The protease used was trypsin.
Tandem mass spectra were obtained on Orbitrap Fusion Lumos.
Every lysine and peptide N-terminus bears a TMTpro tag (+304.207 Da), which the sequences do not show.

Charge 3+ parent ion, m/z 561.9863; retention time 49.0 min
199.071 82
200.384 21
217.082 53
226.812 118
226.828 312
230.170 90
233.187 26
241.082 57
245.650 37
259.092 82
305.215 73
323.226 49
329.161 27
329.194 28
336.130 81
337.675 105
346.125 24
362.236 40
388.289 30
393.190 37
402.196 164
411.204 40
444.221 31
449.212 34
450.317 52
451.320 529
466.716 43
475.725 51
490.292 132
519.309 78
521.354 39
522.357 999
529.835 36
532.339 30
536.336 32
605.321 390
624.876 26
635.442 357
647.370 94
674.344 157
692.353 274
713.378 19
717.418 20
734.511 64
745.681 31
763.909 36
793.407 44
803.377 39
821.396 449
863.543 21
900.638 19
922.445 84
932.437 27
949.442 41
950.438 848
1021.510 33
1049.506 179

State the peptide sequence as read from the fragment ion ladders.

Precursor at m/z 561.9863 and 3+, hence neutral mass 1682.937 Da.

y series, reading in from the C-terminus, initial value water plus a proton (19.018):
y1 451.320: +432.302 = K(+304.21)
y2 522.357: +71.037 = A
y3 635.442: +113.085 = L/I
y4 734.511: +99.069 = V
Going from the last y ion to the whole peptide (MH+): 949.43 = an unresolved gap

From the N-terminus, the b series, with one proton (1.007) as its origin:
b1 362.236: +361.229 = G with the terminal +304.21
b2 490.292: +128.056 = Q
b3 605.321: +115.029 = D
b4 692.353: +87.032 = S
b5 821.396: +129.043 = E
b6 950.438: +129.042 = E
b7 1049.506: +99.068 = V
Subtract the last b ion from the whole peptide (MH+, less water): 616.43 = an unresolved gap

GQDSEEVIAK matches; calculated mass 1682.934 Da. Telling L from I takes more than these masses.

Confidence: almost certain
Fragment annotation:
  451.320 y1
  522.357 y2
  635.442 y3
  734.511 y4
  362.236 b1
  490.292 b2
  605.321 b3
  692.353 b4
  821.396 b5
  950.438 b6
  1049.506 b7
  674.344 b4-H2O
  793.407 a5
  922.445 a6
  1021.510 a7
  199.071 int. SE-H2O
  217.082 int. SE
  241.082 int. EE-H2O
  259.092 int. EE
  346.125 int. SEE
  305.215 tag ion